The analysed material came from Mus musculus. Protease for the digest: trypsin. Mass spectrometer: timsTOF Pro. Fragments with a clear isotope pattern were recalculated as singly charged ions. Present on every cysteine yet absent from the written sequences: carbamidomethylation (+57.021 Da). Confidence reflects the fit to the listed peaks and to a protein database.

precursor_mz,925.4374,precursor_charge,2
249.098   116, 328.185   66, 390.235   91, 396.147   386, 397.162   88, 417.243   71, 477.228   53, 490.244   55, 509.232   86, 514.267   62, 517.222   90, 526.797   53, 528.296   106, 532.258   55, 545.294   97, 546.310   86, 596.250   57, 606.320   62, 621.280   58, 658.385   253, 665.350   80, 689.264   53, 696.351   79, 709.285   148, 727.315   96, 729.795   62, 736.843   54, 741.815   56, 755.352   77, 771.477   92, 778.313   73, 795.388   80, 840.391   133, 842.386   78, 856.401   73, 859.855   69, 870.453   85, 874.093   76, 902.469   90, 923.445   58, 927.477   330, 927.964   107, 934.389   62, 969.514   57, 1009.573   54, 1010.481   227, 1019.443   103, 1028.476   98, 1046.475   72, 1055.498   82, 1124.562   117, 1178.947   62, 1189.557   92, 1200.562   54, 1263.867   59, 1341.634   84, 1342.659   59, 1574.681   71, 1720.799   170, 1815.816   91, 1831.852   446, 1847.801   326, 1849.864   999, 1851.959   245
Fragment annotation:
795.388	y(6)
923.445	y(7)
1010.481	y(8)
1341.634	y(11)
1720.799	y(14)
396.147	b(3)
509.232	b(4)
727.315	b(6)
840.391	b(7)
1055.498	b(9)
249.098	b(2)-H2O
709.285	b(6)-H2O
1849.864	precursor
Proposed sequence: EHEISMLSQMSWLMK, confident
Theoretical neutral mass: 1848.8572 Da
Matched intensity: 35%
Cleavages seen: 7 of 14
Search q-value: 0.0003
Protein match: MKIAA0225 protein (Nup205, Q6ZQG1)
Species: Mus musculus